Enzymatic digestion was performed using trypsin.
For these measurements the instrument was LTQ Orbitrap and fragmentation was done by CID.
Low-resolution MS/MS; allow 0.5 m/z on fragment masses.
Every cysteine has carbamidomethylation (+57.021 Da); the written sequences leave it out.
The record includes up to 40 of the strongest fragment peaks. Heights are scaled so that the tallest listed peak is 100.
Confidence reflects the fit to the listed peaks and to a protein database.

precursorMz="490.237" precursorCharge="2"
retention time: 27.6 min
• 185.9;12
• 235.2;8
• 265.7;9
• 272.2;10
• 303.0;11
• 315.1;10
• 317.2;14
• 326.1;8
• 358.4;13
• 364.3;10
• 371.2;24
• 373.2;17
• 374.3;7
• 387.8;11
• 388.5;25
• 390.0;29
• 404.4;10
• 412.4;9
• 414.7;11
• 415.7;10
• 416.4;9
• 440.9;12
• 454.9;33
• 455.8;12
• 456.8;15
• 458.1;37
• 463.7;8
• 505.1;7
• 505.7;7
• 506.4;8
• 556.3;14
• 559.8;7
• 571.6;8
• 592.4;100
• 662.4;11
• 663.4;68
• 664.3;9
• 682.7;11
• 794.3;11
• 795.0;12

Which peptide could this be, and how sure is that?
ANMASTTQR (0.99)

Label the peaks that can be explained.
y2 at 303.0, y3 at 404.4, y5 at 592.4, y6 at 663.4, y7 at 794.3, y8++ at 454.9, b3 at 317.2, b4-NH3 at 371.2, y6 M+1 at 664.3